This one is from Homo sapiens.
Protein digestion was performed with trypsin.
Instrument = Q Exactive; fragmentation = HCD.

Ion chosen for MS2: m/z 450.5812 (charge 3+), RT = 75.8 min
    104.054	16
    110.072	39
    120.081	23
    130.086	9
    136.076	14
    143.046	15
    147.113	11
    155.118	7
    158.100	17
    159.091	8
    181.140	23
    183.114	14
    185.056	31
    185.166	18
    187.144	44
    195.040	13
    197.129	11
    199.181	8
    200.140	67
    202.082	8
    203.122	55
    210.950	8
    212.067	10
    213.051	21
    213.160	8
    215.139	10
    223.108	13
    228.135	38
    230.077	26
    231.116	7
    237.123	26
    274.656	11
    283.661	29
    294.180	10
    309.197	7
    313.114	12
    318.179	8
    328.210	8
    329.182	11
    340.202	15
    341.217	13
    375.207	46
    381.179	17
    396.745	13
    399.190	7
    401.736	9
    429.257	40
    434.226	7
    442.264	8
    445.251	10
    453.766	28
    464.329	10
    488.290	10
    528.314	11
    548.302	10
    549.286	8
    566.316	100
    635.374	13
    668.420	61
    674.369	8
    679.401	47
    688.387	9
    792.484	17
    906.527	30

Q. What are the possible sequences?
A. {"DNTINLIHTFR[Label:13C(6)]": 0.99}

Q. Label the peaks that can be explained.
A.
566.316: y4
200.140: internal IN-CO
679.401: y5
187.144: internal TI-CO
429.257: y3
110.072: imm(H)
228.135: internal IN
906.527: y7
283.661: y4++
453.766: y7++
230.077: b2
181.140: y1
120.081: imm(F)
213.051: b2-NH3
792.484: y6
340.202: y5++
396.745: y6++
341.217: internal INL
313.114: b3-H2O
274.656: y4-H2O++
329.182: internal NTI
197.129: internal TI-H2O
215.139: internal TI
548.302: y4-H2O
445.251: y7-NH3++
212.067: b2-H2O
202.082: a2
549.286: y4-NH3
328.210: y2
442.264: internal TINL

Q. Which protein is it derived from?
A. Actin-related protein 2/3 complex subunit 2 (ARPC2, O15144), residues 238 to 248.